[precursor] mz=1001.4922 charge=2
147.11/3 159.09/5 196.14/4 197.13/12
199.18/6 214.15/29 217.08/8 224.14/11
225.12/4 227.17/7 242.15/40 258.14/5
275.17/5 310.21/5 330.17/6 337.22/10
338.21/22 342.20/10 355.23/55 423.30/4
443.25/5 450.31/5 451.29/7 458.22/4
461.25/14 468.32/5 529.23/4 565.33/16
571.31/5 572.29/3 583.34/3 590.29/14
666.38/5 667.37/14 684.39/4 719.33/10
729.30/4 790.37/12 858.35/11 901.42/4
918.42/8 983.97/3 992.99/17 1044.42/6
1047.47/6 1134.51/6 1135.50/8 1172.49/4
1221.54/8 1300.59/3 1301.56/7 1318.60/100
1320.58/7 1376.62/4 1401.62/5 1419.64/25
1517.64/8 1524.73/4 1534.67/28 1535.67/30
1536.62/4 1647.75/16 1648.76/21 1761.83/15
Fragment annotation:
147.11	y1 +K
275.17	y2 +Q
461.25	y3 +W
590.29	y4 +E
719.33	y5 +E
790.37	y6 +A
918.42	y7 +Q
1047.47	y8 +E
1134.51	y9 +S
1221.54	y10 +S
1318.60	y11 +P
1419.64	y12 +T
1534.67	y13 +D
1647.75	y14 +L
242.15	b2 +QL
355.23	b3 +L
468.32	b4 +L
583.34	b5 +D
684.39	b6 +T
258.14	y2-NH3
572.29	y4-H2O
901.42	y7-NH3
1300.59	y11-H2O
1301.56	y11-NH3
1401.62	y12-H2O
1517.64	y13-NH3
224.14	b2-H2O
225.12	b2-NH3
337.22	b3-H2O
338.21	b3-NH3
450.31	b4-H2O
451.29	b4-NH3
565.33	b5-H2O
666.38	b6-H2O
667.37	b6-NH3
1524.73	b14-NH3
214.15	a2
992.99	precursor-NH3²⁺
199.18	int LL-CO
217.08	int DT
227.17	int LL
330.17	int LDT
342.20	int LLD
443.25	int LLDT
529.23	int PSSEQ
159.09	immonium W
1535.67	y13 M+1
1648.76	y14 M+1
Sequence: QLLLDTPSSEQAEEWQK
Assignment confidence: 99%
Lower-ranked matches: n/a
Formula: C87H136N22O32 | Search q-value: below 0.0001 | Residues the ladder does not order: Q1-L2

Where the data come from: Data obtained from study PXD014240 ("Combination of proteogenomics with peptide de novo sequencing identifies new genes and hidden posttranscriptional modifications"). organism=Sordaria macrospora. Sample conditions: strain: R19027 (wild type); genotype: wild type; genome: PRJNA391581; material: mycelium; time: 7 days; medium: BMM liquid medium; method: trypsin digestion, pH 8. The sample was digested using trypsin.